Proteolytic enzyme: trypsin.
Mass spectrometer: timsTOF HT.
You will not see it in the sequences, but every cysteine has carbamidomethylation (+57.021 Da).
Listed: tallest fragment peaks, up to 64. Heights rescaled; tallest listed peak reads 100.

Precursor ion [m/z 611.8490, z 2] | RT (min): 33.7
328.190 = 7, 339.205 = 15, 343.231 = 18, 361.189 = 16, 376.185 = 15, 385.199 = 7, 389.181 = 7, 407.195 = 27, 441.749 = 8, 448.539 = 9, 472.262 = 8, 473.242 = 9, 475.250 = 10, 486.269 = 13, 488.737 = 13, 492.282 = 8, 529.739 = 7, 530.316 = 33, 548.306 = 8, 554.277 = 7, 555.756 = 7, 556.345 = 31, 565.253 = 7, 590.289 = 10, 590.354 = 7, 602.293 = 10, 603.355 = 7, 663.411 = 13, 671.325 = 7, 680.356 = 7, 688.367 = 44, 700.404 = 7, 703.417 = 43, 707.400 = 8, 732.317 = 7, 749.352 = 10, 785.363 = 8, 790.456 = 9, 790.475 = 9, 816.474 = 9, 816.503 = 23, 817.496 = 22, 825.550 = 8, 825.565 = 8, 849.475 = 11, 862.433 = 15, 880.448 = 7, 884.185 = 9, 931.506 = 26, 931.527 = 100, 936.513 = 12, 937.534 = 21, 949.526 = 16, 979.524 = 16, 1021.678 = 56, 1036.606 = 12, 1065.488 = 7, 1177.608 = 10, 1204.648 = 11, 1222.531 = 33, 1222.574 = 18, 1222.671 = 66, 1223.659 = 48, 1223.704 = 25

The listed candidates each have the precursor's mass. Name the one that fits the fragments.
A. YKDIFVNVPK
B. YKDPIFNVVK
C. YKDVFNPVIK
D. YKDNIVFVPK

The answer is YKDIFVNVPK, option A.

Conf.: 99%
Peak identities:
- 343.231: y3
- 361.189: int FVN
- 376.185: int DIF
- 389.181: b3-18
- 407.195: b3
- 530.316: y9^2+
- 556.345: y5
- 703.417: y6
- 816.503: y7
- 862.433: b7-18
- 880.448: b7
- 931.527: y8
- 979.524: b8